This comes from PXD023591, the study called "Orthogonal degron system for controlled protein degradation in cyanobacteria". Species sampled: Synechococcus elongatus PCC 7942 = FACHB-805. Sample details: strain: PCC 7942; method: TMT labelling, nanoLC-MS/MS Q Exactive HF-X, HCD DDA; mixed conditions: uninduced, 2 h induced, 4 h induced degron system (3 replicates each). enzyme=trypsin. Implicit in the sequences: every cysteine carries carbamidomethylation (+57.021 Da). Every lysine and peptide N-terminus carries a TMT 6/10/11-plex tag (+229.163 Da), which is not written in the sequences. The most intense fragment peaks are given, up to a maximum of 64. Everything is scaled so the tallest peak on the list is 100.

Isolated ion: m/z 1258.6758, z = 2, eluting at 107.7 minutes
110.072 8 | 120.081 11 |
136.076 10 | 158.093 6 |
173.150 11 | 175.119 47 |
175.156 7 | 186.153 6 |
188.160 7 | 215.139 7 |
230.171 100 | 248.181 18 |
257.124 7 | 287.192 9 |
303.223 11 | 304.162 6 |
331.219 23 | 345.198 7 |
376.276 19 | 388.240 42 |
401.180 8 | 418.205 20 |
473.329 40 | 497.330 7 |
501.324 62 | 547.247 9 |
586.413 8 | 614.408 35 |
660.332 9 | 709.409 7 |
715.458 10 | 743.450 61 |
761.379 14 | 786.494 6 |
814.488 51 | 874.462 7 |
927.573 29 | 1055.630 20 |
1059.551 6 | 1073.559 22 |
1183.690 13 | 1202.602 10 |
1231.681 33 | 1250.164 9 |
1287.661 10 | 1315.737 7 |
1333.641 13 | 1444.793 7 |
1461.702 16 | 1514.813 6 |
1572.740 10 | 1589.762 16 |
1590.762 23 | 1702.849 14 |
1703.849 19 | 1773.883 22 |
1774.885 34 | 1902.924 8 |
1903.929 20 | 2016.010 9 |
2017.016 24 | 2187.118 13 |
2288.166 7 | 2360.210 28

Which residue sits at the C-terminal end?
Arginine, R.

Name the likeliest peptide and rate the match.
TGILEALQQMEAQITLENER
Match confidence: 0.90

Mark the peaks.
158.093 → y1-NH3+
175.119 → y1+
215.139 → internal IT
230.171 → cleaved tag
257.124 → internal QQ
303.223 → a1+
304.162 → y2+
331.219 → b1+
388.240 → b2+
401.180 → y3-NH3+
418.205 → y3+
473.329 → a3+
501.324 → b3+
547.247 → y4+
586.413 → a4+
614.408 → b4+
660.332 → y5+
715.458 → a5+
743.450 → b5+
761.379 → y6+
786.494 → a6+
814.488 → b6+
874.462 → y7+
927.573 → b7+
1055.630 → b8+
1073.559 → y9+
1183.690 → b9+
1202.602 → y10+
1250.164 → prec-NH3++
1333.641 → y11+
1461.702 → y12+
1514.813 → b12+
1572.740 → y13-NH3+
1589.762 → y13+
1590.762 → y13+ 13C
1702.849 → y14+
1703.849 → y14+ 13C
1773.883 → y15+
1774.885 → y15+ 13C
1902.924 → y16+
2016.010 → y17+